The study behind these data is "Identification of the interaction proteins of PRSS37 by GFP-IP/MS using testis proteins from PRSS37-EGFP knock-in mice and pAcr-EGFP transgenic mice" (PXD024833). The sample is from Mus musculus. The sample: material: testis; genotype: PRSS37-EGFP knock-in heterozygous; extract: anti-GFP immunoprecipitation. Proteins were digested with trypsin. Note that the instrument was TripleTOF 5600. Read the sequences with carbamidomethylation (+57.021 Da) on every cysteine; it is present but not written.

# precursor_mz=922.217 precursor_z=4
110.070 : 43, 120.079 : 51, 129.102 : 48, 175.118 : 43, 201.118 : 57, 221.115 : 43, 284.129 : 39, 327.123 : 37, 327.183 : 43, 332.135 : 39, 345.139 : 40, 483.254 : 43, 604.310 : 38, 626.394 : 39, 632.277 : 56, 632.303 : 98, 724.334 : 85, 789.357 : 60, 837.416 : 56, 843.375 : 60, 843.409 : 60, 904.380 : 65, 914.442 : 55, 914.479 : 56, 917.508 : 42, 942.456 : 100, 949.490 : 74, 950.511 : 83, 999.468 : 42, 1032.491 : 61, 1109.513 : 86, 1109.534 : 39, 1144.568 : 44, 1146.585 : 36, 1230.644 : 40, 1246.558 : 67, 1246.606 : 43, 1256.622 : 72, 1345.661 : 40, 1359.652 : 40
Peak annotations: immonium H 110.070, immonium F 120.079, y1 175.118, y5 626.394, b5 632.303, b7 843.409, b8 942.456, y7 949.490, y8 1109.513, b10 1144.568, y9 1246.558, y10 1359.652
Assignment: RAPCFPNVTTLQDLASGAALAATIHCYCPQLLR - 90%
Modified residues: only the fixed ones
Chemical formula: C160H257N47O47S3
Calculated mass: 3684.8327 Da
Matched intensity: 34%
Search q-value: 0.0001
Protein match: Calmodulin-regulated spectrin-associated protein 3 (Camsap3, Q80VC9)
Position in protein: 219-251
Organism: Mus musculus